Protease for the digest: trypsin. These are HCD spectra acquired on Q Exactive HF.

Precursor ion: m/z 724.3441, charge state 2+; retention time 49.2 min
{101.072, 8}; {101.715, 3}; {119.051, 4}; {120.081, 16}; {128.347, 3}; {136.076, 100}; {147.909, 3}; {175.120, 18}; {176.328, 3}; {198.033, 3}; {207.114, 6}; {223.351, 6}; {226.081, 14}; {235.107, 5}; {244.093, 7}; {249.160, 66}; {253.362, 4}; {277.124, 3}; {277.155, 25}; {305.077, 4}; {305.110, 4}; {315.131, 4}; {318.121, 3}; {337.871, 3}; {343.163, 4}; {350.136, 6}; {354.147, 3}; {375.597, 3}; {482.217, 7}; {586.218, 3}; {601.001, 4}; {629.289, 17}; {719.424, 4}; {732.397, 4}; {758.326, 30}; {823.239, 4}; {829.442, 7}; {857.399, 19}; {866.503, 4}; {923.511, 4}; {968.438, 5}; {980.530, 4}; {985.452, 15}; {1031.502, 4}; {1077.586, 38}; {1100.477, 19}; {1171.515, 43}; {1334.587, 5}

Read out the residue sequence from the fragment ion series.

The neutral mass calculated from the precursor m/z 724.3441 and charge 2+ is 1446.674 Da.

With water plus a proton (19.018) as the starting point, the y ladder from the C-terminus reads:
y1 175.120: +156.102 = R
y3 482.217: +307.097 = possibly C(+57.02) + F (order not shown)
y4 629.289: +147.072 = F
y5 758.326: +129.037 = E
y6 857.399: +99.073 = V
y7 985.452: +128.053 = Q
y8 1100.477: +115.025 = D
y9 1171.515: +71.038 = A
y10 1334.587: +163.072 = Y
From the last y ion to the whole peptide (MH+): 113.09 = L/I

These singly charged ions give only part of the sequence: LYADQVEF{307.097}R. Read L as L or I.

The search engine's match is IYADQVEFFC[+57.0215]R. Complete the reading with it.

The gap of 307.097 is FC[+57.0215], calculated 307.099.
Its calculated mass is 1446.660 Da, and the precursor gives 1446.674.

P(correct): 99%
Peak annotations:
m/z 136.076: Imm-Y
m/z 249.160: a2
m/z 1171.515: y9
m/z 758.326: y5
m/z 277.155: b2
m/z 1100.477: y8
m/z 857.399: y6
m/z 175.120: y1
m/z 629.289: y4
m/z 120.081: Imm-F
m/z 985.452: y7
m/z 101.072: Imm-Q
m/z 482.217: y3
m/z 244.093: int DQ
m/z 207.114: int YA-CO
m/z 350.136: int YAD
m/z 1334.587: y10
m/z 235.107: int YA
m/z 968.438: y7-NH3
m/z 343.163: int DQV
m/z 315.131: int ADQ
m/z 318.121: y2-NH3